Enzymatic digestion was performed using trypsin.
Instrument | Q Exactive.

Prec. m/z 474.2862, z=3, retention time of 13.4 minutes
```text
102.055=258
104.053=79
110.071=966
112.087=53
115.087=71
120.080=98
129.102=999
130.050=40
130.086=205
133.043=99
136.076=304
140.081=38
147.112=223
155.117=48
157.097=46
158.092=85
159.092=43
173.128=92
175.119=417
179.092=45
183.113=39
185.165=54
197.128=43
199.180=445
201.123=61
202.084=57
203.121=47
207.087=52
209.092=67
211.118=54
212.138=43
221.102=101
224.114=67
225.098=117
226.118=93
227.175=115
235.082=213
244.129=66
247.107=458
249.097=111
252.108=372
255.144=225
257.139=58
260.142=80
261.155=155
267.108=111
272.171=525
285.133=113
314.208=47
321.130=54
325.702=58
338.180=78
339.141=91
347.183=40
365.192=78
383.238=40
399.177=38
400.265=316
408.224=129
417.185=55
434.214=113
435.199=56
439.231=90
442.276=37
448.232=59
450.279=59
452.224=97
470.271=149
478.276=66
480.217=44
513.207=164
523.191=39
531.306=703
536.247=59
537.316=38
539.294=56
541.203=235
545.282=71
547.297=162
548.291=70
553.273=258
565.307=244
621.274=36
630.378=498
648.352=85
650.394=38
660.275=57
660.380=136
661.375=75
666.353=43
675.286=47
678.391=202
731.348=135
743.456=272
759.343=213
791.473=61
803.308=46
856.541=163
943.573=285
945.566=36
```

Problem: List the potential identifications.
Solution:
- ILNHSIIVMKPR, 99%

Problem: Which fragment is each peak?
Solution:
  110.071 imm(H)
  531.306 y_4
  272.171 y_2
  630.378 y_5
  199.180 a_2
  175.119 y_1
  252.108 int(NH)
  400.265 y_3
  943.573 y_8
  743.456 y_6
  565.307 b_5
  255.144 y_2-NH3
  678.391 b_6
  856.541 y_7
  547.297 b_5-H2O
  660.380 b_6-H2O
  225.098 int(HS)
  227.175 b_2
  452.224 int(LNHS)
  173.128 int(SI-CO)
  339.141 int(NHS)
  158.092 y_1-NH3
  260.142 int(MK)
  104.053 imm(M)
  365.192 int(LNH)
  338.180 int(HSI)
  224.114 int(NH-CO)
  478.276 b_4
  201.123 int(SI)
  791.473 b_7
  450.279 a_4
  321.130 int(NHS-H2O)
  112.087 imm(R-NH3)
  207.087 int(HS-H2O)
  314.208 int(SII)
  383.238 y_3-NH3
  183.113 int(SI-H2O)
  537.316 a_5
  650.394 a_6

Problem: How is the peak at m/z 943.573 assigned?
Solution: m/z 943.573 = y_8; the last 8 residues (SIIVMKPR), charge 1+.

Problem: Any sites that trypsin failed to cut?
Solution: None present.

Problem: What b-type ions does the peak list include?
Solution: b2, b4, b5, b6 and b7.